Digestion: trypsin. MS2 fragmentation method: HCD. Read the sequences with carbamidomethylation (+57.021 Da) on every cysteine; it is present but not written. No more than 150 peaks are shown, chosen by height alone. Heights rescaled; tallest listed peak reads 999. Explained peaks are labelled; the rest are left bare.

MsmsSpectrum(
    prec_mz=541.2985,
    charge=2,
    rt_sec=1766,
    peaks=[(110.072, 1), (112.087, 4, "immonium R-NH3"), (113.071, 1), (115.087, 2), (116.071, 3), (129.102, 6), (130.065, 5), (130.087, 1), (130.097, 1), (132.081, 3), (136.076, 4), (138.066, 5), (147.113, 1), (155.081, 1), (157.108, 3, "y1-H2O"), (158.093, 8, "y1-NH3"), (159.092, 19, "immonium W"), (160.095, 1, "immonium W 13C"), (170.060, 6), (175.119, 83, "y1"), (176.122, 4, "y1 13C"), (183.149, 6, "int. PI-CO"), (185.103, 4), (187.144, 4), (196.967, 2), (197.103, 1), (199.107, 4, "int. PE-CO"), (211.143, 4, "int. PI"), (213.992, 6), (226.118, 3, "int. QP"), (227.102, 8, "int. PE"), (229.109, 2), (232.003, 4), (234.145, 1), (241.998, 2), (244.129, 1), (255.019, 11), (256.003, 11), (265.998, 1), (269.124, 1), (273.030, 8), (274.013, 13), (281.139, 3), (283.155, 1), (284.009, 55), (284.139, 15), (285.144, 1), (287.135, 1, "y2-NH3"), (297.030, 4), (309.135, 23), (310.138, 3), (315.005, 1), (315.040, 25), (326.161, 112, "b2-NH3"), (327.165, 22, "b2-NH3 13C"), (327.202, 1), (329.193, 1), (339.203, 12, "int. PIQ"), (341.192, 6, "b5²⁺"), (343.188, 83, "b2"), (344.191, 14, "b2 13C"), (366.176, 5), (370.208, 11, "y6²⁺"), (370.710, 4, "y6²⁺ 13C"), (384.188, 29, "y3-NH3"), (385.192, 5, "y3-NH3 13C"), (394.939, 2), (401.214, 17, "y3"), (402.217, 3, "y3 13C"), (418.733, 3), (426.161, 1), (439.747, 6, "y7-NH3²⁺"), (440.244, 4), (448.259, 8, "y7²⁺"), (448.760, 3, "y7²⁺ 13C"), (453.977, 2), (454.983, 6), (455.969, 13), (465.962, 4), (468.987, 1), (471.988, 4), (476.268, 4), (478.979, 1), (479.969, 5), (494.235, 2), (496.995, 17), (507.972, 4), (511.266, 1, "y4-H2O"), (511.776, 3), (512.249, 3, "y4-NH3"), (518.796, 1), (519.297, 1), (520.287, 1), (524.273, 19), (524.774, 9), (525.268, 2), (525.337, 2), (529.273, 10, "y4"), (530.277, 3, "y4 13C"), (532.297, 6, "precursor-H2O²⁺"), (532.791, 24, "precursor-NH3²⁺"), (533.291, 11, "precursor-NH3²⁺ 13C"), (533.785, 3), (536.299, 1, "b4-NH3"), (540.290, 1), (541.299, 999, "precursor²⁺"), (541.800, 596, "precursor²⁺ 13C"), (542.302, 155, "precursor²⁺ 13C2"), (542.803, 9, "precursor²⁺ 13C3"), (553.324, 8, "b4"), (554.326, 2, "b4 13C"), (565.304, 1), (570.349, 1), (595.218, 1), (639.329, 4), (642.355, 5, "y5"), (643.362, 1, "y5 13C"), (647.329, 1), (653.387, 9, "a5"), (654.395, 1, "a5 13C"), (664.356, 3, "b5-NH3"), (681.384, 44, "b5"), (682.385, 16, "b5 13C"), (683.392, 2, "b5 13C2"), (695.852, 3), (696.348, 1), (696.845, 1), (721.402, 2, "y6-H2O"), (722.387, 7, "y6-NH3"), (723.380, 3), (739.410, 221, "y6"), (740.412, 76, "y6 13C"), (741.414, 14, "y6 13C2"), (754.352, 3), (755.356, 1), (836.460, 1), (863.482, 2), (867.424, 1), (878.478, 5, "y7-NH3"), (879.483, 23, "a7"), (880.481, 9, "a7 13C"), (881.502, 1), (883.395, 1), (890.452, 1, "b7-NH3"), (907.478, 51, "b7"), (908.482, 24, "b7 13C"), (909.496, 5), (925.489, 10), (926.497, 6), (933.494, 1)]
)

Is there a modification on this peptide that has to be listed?
None.

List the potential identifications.
- WRPIQPER - firm

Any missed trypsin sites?
It has none.

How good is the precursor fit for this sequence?
Since the calculated m/z is 541.2987, the error works out to -0.4 ppm.

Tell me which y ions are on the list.
y1, y3, y4, y5, y6 and y7.